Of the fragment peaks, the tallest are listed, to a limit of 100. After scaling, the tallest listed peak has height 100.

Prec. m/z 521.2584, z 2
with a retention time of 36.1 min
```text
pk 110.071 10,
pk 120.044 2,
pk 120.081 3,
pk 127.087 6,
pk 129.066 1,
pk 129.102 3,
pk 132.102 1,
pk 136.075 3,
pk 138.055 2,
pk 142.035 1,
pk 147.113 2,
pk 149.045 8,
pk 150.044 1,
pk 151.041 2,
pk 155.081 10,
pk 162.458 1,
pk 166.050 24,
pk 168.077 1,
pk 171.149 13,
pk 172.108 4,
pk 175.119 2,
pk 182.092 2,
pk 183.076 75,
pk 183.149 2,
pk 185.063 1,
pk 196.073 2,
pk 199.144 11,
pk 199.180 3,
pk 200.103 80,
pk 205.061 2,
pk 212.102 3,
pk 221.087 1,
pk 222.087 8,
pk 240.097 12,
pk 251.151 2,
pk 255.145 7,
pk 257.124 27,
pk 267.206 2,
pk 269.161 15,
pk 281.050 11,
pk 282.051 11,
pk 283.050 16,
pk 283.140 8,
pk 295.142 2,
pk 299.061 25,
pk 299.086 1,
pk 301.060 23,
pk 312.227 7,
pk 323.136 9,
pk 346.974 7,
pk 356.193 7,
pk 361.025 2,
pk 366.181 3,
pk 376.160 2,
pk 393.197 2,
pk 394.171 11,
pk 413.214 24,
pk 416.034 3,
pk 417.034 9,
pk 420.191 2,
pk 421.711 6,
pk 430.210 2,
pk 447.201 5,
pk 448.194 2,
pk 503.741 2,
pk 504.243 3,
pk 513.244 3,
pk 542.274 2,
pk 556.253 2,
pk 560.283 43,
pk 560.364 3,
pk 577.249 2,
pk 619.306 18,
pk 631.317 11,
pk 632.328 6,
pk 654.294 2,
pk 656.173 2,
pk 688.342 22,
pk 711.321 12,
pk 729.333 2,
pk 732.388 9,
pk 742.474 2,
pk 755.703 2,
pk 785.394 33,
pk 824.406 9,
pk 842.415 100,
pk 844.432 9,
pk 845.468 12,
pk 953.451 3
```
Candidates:
* AQGPGAFGSHL, 0.99
PTMs: none
Chemical formula: C46H68N14O14
Share of listed intensity explained: 62%
Protein's organism: Homo sapiens
Order not shown by the fragments: A1-Q2
Fragment annotation:
110.071 imm. H
120.081 imm. F
127.087 int GP-CO
129.066 int GA
132.102 y1
155.081 int GP
172.108 a2
182.092 b2-H2O
183.076 b2-NH3
200.103 b2
212.102 int GPG
240.097 b3-NH3
251.151 y2-H2O
257.124 b3
269.161 y2
283.140 int QGP
356.193 y3
393.197 y8^2+
394.171 b5-NH3
413.214 y4
421.711 y9^2+
430.210 int PGAFG
447.201 b10-NH3^2+
542.274 y5-H2O
560.283 y5
631.317 y6
688.342 y7
785.394 y8
824.406 y9-H2O
842.415 y9
953.451 y10-NH3

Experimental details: This sample is of Homo sapiens origin. Method used for fragmentation: HCD.